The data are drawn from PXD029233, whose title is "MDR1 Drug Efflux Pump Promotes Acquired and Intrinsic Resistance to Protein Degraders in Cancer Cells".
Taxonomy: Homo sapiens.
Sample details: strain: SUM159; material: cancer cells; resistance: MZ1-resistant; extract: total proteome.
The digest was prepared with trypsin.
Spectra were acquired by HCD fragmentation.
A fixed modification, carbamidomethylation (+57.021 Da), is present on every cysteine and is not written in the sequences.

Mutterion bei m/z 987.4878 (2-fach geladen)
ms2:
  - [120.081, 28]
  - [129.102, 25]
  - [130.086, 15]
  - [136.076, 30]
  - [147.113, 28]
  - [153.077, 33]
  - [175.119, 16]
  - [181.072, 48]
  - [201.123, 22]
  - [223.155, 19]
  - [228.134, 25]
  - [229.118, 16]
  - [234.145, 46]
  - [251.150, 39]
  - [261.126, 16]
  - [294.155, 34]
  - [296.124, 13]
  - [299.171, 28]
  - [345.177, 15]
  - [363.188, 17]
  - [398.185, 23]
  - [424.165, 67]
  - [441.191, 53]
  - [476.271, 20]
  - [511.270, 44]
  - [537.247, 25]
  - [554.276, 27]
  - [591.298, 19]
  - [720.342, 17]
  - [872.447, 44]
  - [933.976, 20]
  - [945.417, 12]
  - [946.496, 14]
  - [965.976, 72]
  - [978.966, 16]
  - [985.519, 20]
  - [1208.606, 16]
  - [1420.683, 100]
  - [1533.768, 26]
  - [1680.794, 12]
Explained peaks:
- 1420.683: y12
- 441.191: b3
- 181.072: b1
- 234.145: y2
- 294.155: b2
- 153.077: a1
- 147.113: y1
- 120.081: F immonium
- 554.276: b4
- 1533.768: y13
- 129.102: y1-H2O
- 201.123: int DL-CO
- 476.271: y4
- 591.298: y5
- 720.342: y6
- 363.188: y3
- 978.966: precursor-NH3++
- 261.126: int LM(+15.99)
- 1208.606: y10
- 229.118: int DL
- 345.177: y3-H2O
- 130.086: y1-NH3
- 1680.794: y14
Hits:
  (+43.01)-HLM(+15.99)LPDFDLLEDIESK [probable, 90%]
Modifications: carbamylation on the N-terminus and oxidation on M3 | Calculated mass: 1972.9452 Da | Share of listed intensity explained: 56% | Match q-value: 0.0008 | Residues the ladder does not order: P5-D6, F7-L10